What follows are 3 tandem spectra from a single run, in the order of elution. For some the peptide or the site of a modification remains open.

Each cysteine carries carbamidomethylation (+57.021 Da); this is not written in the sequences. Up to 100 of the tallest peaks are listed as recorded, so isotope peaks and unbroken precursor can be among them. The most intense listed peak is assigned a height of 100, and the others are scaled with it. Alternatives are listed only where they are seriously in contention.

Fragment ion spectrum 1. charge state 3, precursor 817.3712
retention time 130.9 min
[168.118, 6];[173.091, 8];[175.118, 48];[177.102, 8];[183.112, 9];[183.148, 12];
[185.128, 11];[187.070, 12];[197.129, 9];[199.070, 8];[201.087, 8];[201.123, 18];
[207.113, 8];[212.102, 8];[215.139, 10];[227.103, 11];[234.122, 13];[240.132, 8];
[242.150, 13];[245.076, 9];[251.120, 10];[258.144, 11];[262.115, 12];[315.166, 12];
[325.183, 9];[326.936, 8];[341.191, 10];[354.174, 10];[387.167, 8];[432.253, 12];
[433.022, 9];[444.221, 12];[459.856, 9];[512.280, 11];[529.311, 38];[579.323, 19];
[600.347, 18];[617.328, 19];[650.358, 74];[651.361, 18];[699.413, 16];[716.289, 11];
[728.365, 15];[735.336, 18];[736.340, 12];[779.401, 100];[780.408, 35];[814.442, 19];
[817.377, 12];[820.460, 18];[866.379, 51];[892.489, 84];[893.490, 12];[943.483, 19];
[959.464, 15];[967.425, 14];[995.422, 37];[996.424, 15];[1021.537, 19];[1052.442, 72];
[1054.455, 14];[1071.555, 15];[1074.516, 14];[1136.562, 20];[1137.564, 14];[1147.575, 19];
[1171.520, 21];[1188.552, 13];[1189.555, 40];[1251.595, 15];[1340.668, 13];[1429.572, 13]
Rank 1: TADRQYMEGFN(deam)DELEAFKER
Probability: 60%
Could also be: TADRQYMEGFNDELEAFKER picked at isotope +1 (35%)
What each peak is under the best match: 175.118 is y1; 432.253 is y3; 579.323 is y4; 650.358 is y5; 779.401 is y6; 892.489 is y7; 1021.537 is y8; 1136.562 is y9; 1251.595 is y10; 173.091 is b2; 444.221 is b4; 735.336 is b6; 866.379 is b7; 995.422 is b8; 1052.442 is b9; 1429.572 is b12; 967.425 is a8; 187.070 is internal AD; 201.087 is internal EA; 240.132 is internal KE-18; 245.076 is internal DE; 258.144 is internal KE; 651.361 is y5 iso1; 736.340 is b6 iso1; 780.408 is y6 iso1; 893.490 is y7 iso1; 996.424 is b8 iso1; 1137.564 is y9 iso1

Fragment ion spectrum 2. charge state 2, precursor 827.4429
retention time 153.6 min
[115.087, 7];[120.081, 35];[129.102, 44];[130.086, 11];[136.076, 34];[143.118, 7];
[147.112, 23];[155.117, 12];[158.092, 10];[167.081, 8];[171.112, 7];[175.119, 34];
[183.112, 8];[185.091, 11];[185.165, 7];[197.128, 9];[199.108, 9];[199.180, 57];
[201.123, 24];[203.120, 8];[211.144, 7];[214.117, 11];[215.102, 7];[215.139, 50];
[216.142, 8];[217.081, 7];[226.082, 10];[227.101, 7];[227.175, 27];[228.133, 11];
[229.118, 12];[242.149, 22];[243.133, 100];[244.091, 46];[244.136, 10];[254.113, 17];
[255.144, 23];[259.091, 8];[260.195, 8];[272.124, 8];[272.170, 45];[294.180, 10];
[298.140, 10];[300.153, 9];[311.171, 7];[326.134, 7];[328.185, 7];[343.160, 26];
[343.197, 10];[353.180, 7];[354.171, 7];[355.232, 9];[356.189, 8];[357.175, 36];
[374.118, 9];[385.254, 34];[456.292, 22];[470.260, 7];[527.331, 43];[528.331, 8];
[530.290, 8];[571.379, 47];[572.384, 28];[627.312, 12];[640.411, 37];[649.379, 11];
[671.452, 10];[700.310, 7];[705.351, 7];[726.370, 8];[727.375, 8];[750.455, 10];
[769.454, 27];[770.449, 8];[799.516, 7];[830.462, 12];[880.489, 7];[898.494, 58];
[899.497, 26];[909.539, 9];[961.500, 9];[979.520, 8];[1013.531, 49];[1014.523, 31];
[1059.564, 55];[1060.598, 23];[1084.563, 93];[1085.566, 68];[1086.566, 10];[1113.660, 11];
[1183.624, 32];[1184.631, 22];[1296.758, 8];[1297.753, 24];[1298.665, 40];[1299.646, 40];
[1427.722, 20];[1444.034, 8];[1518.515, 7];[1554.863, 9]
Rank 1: ILQDVADEEIAALPR picked at isotope +1
Probability: 90%
Could also be: none close
What each peak is: 175.119 is y1; 272.170 is y2; 385.254 is y3; 456.292 is y4; 527.331 is y5; 640.411 is y6; 769.454 is y7; 898.494 is y8; 1013.531 is y9; 1084.563 is y10; 1183.624 is y11; 1298.665 is y12; 227.175 is b2; 355.232 is b3; 470.260 is b4; 158.092 is y1-17; 255.144 is y2-17; 880.489 is y8-18; 705.351 is y13-17^2; 199.180 is a2; 343.160 is internal QDV; 357.175 is internal LQD; 374.118 is internal DEE; 528.331 is y5 iso1; 899.497 is y8 iso1; 1085.566 is y10 iso1; 1086.566 is y10 iso2; 1184.631 is y11 iso1

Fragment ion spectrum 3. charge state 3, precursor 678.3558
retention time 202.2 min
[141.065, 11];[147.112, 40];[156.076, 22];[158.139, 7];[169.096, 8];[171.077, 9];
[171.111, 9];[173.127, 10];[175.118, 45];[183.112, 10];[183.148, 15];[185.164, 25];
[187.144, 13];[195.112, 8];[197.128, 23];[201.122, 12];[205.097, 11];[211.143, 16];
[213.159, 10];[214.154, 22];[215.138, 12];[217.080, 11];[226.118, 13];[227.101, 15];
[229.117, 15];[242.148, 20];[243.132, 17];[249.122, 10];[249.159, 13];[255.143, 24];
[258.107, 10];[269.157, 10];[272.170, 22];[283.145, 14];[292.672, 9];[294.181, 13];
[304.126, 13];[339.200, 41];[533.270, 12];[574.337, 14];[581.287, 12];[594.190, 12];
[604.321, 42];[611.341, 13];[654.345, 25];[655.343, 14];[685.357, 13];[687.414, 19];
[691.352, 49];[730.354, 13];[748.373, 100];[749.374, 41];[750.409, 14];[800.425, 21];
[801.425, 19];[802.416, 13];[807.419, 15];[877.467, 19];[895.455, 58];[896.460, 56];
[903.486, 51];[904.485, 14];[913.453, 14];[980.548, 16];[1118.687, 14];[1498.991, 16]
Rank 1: QIPLQSLDLEFGSGFQPR picked at isotope +1
Probability: 90%
Could also be: none close
What each peak is: 175.118 is y1; 272.170 is y2; 604.321 is y5; 691.352 is y6; 748.373 is y7; 895.455 is y8; 242.148 is b2; 339.200 is b3; 255.143 is y2-17; 730.354 is y7-18; 877.467 is b8-18; 214.154 is a2; 654.345 is internal PLQSLD; 655.343 is internal PLQSLD iso1; 749.374 is y7 iso1; 896.460 is y8 iso1

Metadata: Biological source: Homo sapiens. Sample details: material: colon mucosa biopsy; clinical group: rheumatoid arthritis, gastrointestinal healthy; method: label-free LC-MS/MS, Q Exactive Plus, positive DDA. Enzyme: trypsin. Fragmentation | HCD.